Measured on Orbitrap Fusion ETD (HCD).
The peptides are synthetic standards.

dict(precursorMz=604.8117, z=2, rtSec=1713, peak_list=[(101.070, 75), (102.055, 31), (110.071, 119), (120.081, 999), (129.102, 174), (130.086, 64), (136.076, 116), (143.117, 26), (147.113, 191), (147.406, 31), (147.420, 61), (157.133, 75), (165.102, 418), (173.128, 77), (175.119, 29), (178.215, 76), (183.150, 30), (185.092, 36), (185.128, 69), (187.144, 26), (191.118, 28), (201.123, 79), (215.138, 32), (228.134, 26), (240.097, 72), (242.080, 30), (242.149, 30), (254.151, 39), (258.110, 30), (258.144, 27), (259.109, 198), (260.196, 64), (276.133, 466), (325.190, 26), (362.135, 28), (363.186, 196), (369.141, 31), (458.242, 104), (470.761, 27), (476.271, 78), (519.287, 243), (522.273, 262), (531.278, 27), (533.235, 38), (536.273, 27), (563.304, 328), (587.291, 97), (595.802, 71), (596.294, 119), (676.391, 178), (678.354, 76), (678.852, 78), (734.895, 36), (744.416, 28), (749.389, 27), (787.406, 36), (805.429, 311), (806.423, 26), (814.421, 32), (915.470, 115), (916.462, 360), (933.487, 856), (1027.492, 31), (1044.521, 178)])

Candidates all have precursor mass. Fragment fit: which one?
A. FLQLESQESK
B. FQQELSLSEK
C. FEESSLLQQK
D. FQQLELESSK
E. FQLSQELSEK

The peptide is FQQELSLSEK (B). Compare the matched b and y ions: 3 for A, 9 for B, 3 for C, 6 for D and 6 for E.

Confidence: 0.99
Peak assignments: immonium Q (101.070) | immonium E (102.055) | immonium F (120.081) | y1-H2O (129.102) | y1-NH3 (130.086) | y1 (147.113) | LS-CO internal (173.128) | LS internal (201.123) | QE-H2O internal (240.097) | QE internal (258.110) | y2-H2O (258.144) | b2-NH3 (259.109) | b2 (276.133) | y3 (363.186) | y8-H2O++ (458.242) | y4 (476.271) | y9-H2O++ (522.273) | y9++ (531.278) | b4 (533.235) | y5 (563.304) | parent-H2O++ (595.802) | parent-NH3++ (596.294) | y6 (676.391) | y7 (805.429) | y7 iso1 (806.423)